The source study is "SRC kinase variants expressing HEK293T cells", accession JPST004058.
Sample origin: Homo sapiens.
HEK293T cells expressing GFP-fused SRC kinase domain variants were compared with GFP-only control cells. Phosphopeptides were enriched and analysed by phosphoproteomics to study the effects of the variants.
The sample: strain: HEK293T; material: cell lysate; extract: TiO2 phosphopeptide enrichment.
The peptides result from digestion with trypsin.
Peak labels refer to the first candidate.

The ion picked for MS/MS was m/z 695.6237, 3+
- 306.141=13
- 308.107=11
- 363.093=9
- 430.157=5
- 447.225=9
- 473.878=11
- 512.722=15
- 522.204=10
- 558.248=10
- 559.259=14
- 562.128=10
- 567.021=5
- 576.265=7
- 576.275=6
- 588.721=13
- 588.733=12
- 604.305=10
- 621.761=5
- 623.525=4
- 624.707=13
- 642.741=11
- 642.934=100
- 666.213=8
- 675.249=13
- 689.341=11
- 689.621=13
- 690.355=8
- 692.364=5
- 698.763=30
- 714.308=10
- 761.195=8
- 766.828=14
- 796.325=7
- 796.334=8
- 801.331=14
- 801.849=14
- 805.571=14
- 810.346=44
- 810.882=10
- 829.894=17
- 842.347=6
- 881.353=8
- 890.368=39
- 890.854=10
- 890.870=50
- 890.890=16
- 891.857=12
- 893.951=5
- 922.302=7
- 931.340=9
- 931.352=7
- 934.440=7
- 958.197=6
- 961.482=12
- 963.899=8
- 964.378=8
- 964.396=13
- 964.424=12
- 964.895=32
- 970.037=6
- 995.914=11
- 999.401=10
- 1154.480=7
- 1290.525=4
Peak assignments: 447.23 y4 | 576.27 y5 | 689.34 y6 | 588.72 y9^2 | 766.83 y12^2 | 810.35 y13^2 | 890.37 y14^2 | 963.90 y15^2 | 642.93 y15^3 | 999.40 y16^2 | 306.14 b3 | 796.33 b7 | 512.72 b9^2 | 698.76 b11^2 | 558.25 y5-H2O | 522.20 y8-H2O^2 | 801.33 y13-H2O^2 | 881.35 y14-H2O^2 | 689.62 p-H2O^3 | 430.16 internal ENEG | 890.87 y14^2 13C | 964.40 y15^2 13C
Likeliest peptide: SAFC(cam)SDKLDEY(ph)LENEGK
Posterior probability: 99%
PTMs: carbamidomethylation on C4 and phosphorylation on Y11
Formula: C85H130N21O36PS
Matched intensity: 52%
Cleavages seen: 11 of 16
From protein: MAX gene-associated protein (MGA, Q8IWI9)
Protein positions: 820-836
Neutral mass: 2083.849 Da
Stretches of unproven order: D6-K7, E10-Y11, N14-K17